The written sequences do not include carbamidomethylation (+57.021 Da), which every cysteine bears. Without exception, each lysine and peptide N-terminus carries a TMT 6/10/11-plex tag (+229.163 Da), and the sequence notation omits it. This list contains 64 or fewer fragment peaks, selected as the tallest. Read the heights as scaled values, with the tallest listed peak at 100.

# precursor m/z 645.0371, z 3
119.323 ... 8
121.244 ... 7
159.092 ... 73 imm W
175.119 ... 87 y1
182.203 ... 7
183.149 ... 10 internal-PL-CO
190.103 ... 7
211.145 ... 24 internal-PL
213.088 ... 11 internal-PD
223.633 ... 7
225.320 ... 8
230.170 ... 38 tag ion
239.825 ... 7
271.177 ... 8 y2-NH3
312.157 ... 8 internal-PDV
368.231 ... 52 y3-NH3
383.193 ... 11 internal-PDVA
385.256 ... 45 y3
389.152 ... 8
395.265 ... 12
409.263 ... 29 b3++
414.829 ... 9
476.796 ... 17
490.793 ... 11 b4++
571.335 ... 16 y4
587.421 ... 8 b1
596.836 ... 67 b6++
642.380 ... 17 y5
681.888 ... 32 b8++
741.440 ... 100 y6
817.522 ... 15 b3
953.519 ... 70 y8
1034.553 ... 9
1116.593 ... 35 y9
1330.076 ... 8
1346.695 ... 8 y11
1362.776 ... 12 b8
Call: KTEYPDVAWPLR [99%]
Modified residues: only the fixed ones
Error: +1.0 ppm
Explained intensity: 87%
Backbone bonds with an ion: 8 of 11
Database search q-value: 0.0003
Species: Homo sapiens

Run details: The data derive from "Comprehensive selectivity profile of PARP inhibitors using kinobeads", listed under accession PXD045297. The sample was taken from Homo sapiens. The sample: material: lysate mix of HEK293, K-562, HepG2 cells and placenta; method: kinobeads pull-down, TMT labelled. Enzyme: trypsin.